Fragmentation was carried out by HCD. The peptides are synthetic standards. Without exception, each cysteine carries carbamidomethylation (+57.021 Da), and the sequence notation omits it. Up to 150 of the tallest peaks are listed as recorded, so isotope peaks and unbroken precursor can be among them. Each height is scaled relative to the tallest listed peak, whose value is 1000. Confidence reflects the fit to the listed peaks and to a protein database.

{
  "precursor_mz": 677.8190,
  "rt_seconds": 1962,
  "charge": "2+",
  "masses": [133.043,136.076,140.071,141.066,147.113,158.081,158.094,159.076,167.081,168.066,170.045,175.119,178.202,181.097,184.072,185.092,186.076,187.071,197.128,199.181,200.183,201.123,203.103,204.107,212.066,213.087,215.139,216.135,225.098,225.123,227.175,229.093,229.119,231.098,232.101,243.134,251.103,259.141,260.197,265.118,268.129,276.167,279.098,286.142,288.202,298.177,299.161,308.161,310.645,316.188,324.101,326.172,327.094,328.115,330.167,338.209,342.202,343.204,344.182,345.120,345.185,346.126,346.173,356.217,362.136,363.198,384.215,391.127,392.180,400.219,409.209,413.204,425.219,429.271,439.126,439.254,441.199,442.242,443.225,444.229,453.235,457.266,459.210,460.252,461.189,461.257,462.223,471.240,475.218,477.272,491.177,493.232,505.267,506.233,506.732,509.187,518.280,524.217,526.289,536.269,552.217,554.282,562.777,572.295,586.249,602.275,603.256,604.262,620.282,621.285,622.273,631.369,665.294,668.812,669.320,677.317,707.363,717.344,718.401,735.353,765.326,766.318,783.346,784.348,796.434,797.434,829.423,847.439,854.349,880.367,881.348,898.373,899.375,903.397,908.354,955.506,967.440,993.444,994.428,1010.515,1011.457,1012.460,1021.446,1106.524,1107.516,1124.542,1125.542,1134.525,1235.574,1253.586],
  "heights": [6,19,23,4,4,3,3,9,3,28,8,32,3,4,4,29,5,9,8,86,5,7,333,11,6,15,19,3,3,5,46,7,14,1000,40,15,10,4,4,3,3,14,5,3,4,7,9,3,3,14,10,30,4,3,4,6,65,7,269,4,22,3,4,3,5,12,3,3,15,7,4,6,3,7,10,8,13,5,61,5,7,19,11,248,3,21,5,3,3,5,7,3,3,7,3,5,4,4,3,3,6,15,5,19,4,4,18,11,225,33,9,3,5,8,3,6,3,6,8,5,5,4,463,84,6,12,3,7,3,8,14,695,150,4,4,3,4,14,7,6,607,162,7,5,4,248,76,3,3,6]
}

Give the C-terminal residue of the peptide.
Arginine, R.

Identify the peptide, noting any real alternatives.
TEILDYCPSTR (high, 99%)

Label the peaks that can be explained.
y1 = 175.119; y2 = 276.167; y3 = 363.198; y4 = 460.252; y5 = 620.282; y5^2+ = 310.645; y6 = 783.346; y6^2+ = 392.180; y7 = 898.373; y8 = 1011.457; y8^2+ = 506.233; y9 = 1124.542; y9^2+ = 562.777; y10 = 1253.586; b2 = 231.098; b3 = 344.182; b4 = 457.266; b5 = 572.295; b6 = 735.353; y1-17 = 158.094; y2-17 = 259.141; y3-17 = 346.173; y4-18 = 442.242; y4-17 = 443.225; y5-18 = 602.275; y5-17 = 603.256; y6-17 = 766.318; y7-18 = 880.367; y7-17 = 881.348; y8-18 = 993.444; y8-17 = 994.428; y9-18 = 1106.524; y10-18 = 1235.574; b2-18 = 213.087; b3-18 = 326.172; b4-18 = 439.254; b5-18 = 554.282; b6-18 = 717.344; a2 = 203.103; a3 = 316.188; a4 = 429.271; a6 = 707.363; prec-18^2+ = 668.812; internal PS-18 = 167.081; internal PS = 185.092; internal IL-28 = 199.181; internal LD-28 = 201.123; internal EI-28 = 215.139; internal EI-18 = 225.123; internal IL = 227.175; internal LD = 229.119; internal EI = 243.134; internal DY-28 = 251.103; internal PST-18 = 268.129; internal DY = 279.098; internal PST = 286.142; internal YC = 324.101; internal EIL-18 = 338.209; internal ILD = 342.202; internal CPS = 345.120; internal EIL = 356.217; internal DYC = 439.126; internal ILDY = 505.267; imm(C(cam)) = 133.043; imm(Y) = 136.076; internal IL-28 M+1 = 200.183; a2 M+1 = 204.107; b2 M+1 = 232.101; internal ILD M+1 = 343.204; b3 M+1 = 345.185; y4-17 M+1 = 444.229; y4 M+1 = 461.257; y8^2+ M+1 = 506.732; y5-17 M+1 = 604.262; y5 M+1 = 621.285; prec-18^2+ M+1 = 669.320; y6 M+1 = 784.348; y7 M+1 = 899.375; y8 M+1 = 1012.460; y9 M+1 = 1125.542